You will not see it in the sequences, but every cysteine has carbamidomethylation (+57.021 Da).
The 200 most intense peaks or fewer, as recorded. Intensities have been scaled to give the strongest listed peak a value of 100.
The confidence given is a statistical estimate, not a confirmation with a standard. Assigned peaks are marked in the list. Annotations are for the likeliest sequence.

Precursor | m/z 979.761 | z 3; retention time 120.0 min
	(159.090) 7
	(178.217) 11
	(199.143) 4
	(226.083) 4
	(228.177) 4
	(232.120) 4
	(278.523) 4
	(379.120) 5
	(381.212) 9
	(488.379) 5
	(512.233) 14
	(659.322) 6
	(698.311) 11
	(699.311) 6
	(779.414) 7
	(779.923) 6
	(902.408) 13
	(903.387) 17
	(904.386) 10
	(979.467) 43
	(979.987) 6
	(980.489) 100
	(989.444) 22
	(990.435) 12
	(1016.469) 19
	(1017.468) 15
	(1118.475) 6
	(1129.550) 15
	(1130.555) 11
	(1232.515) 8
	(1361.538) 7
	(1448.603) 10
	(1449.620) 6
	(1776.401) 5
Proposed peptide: unidentified
Neutral mass: 2936.261 Da

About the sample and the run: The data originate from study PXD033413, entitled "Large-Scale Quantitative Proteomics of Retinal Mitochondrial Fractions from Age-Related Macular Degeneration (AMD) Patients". Sample from Homo sapiens. The sample: material: retinal pigment epithelium, organelle-enriched fraction; clinical group: early AMD (Minnesota Grading System stage 2). Proteins were digested with trypsin. For these measurements the instrument was Orbitrap Fusion Lumos.